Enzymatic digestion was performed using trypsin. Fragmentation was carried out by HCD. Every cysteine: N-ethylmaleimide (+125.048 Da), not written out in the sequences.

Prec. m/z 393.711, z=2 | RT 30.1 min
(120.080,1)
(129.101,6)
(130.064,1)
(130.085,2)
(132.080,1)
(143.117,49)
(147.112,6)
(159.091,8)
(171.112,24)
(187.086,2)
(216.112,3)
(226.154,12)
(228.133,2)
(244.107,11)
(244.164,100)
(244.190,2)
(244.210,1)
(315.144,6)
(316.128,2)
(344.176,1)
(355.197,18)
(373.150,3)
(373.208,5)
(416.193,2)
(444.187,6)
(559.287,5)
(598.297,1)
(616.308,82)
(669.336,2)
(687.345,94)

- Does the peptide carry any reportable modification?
  None to report.

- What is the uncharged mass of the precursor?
  785.407 Da, i.e. (m/z − 1.00728) × 2.

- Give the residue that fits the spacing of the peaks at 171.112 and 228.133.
  The match is glycine (G): gap 57.021, residue mass 57.021.

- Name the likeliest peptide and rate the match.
  1) VAGWEPK (very high)

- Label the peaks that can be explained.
  y1-H2O = 129.101; y1-NH3 = 130.085; a2 = 143.117; y1 = 147.112; immonium W = 159.091; b2 = 171.112; int GW-CO = 216.112; y2-H2O = 226.154; b3 = 228.133; int GW = 244.107; y2 = 244.164; int AGW = 315.144; int WE = 316.128; y6²⁺ = 344.176; y3-H2O = 355.197; int GWE = 373.150; y3 = 373.208; int AGWE = 444.187; y4 = 559.287; y5-H2O = 598.297; y5 = 616.308; y6-H2O = 669.336; y6 = 687.345